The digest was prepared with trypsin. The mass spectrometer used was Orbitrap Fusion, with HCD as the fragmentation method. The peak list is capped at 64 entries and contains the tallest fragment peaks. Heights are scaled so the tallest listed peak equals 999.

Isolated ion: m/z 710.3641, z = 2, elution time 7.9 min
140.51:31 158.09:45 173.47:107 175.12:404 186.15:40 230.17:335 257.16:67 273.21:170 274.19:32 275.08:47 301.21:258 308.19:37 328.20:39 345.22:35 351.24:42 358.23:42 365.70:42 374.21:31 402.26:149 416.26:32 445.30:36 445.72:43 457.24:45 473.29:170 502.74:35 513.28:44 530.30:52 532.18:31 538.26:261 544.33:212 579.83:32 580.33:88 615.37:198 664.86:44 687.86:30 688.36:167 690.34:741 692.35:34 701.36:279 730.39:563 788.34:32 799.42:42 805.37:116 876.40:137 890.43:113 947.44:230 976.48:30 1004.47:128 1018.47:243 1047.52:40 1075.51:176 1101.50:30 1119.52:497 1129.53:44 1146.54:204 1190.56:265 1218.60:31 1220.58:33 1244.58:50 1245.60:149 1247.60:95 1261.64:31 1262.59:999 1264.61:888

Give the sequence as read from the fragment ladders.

Taking the precursor at m/z 710.3641 with its charge of 2+, we get a neutral mass of 1418.714 Da.

y ladder from the C-terminus, baseline water + proton = 19.018:
y1 175.12: +156.10 = R
y2 274.19: +99.07 = V
y3 345.22: +71.03 = A
y4 416.26: +71.04 = A
y5 530.30: +114.04 = N
y6 690.34: +160.04 = C(+57.02)
y7 805.37: +115.03 = D
y8 876.40: +71.03 = A
y9 947.44: +71.04 = A
y10 1018.47: +71.03 = A
y11 1119.52: +101.05 = T
What remains between the final y ion and the whole peptide (MH+)? 300.20 = A with the terminal +229.16

b series (read from the N-terminus; start 1.007, a proton):
b1 301.21: +300.20 = A with the terminal +229.16
b2 402.26: +101.05 = T
b3 473.29: +71.03 = A
b4 544.33: +71.04 = A
b5 615.37: +71.04 = A
b6 730.39: +115.02 = D
b7 890.43: +160.04 = C(+57.02)
b8 1004.47: +114.04 = N
b9 1075.51: +71.04 = A
b10 1146.54: +71.03 = A
Subtract the last b ion from the whole peptide (MH+, less water): 255.17 = a gap that fits R + V (order open)

It matches (tmt)-ATAAADC(cam)NAAVR, which is 1418.714 Da by calculation.

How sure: confident
Peaks accounted for: 690.34 (y6); 730.39 (b6); 1119.52 (y11); 175.12 (y1); 230.17 (cleaved tag); 701.36 (precursor-H2O++); 301.21 (b1); 1018.47 (y10); 947.44 (y9); 544.33 (b4); 1146.54 (b10); 615.37 (b5); 1075.51 (b9); 473.29 (b3); 273.21 (a1); 402.26 (b2); 876.40 (y8); 1004.47 (b8); 805.37 (y7); 890.43 (b7); 257.16 (y2-NH3); 530.30 (y5); 275.08 (C(cam)N internal); 158.09 (y1-NH3); 513.28 (y5-NH3); 328.20 (y3-NH3); 445.30 (a3); 345.22 (y3); 274.19 (y2); 416.26 (y4); 788.34 (y7-NH3)